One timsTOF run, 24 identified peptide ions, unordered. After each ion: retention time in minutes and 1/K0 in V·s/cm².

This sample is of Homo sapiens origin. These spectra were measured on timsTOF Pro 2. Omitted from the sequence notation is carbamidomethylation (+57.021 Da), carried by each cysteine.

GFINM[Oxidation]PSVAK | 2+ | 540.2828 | 48.4 min | 0.895
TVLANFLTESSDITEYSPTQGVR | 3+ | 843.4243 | 91.9 min | 1.050
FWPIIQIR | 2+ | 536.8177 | 85.7 min | 0.895
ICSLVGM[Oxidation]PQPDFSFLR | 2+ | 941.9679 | 86.4 min | 1.140
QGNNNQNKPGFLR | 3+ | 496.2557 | 34.8 min | 0.834
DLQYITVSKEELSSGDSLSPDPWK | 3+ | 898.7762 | 82.8 min | 1.112
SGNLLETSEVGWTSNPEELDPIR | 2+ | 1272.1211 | 89.2 min | 1.301
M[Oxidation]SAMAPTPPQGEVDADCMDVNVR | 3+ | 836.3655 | 64.7 min | 1.049
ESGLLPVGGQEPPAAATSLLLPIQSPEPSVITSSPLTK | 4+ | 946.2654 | 102.6 min | 1.185
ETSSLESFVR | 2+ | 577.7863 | 58.4 min | 0.914
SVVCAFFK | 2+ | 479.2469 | 63.2 min | 0.848
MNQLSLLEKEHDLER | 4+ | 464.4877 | 57.3 min | 0.799
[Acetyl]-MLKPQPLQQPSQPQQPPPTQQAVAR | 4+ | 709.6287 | 64.2 min | 0.965
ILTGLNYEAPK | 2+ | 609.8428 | 58.7 min | 1.005
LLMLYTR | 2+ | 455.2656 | 62.2 min | 0.848
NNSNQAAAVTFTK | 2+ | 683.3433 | 39.9 min | 0.986
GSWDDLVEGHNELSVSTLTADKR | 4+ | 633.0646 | 74.8 min | 0.936
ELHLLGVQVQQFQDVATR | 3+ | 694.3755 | 79.4 min | 0.908
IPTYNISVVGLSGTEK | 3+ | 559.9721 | 75.2 min | 0.888
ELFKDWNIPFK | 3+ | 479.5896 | 81.3 min | 0.837
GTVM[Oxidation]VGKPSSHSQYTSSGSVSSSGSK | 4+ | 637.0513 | 30.0 min | 0.923
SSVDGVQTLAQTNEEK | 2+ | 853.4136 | 49.3 min | 1.089
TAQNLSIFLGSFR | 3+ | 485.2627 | 86.2 min | 0.812
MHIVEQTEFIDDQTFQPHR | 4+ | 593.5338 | 64.7 min | 0.858